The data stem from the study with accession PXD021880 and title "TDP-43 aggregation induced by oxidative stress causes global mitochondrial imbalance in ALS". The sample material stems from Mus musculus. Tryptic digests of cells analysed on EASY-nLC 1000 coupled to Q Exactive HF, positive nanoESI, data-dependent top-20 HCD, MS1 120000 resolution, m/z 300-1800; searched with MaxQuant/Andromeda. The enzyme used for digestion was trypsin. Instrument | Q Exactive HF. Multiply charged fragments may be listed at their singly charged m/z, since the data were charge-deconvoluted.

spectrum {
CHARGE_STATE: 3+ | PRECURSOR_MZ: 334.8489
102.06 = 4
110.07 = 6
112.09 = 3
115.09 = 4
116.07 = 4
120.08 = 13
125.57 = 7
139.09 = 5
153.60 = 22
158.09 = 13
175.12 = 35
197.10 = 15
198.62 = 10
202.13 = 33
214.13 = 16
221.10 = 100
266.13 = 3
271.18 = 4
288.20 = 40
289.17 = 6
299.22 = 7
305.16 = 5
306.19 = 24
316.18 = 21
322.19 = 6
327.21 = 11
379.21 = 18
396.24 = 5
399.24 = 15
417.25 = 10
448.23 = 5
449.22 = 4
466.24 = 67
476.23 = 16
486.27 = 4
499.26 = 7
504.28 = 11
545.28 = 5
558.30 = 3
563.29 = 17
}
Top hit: GRLD[Carbamidomethyl]SELR
How sure: fairly confident
Also possible: none in contention
Calculated monoisotopic mass: 1001.5254 Da
Precursor mass error: -0.5 ppm
Intensity explained: 33%
Backbone bonds with an ion: 6 of 7
Order not fixed by the main ion series: G1-R2
Fragment ions:
Imm-E	102.06
Imm-R-17	112.09
y1-17	158.09
y1	175.12
b2-17	197.10
b2	214.13
y2-17	271.18
y2	288.20
a3	299.22
b3	327.21
y3-18	399.24
y3	417.25
y4-18	486.27
b4	499.26
y4	504.28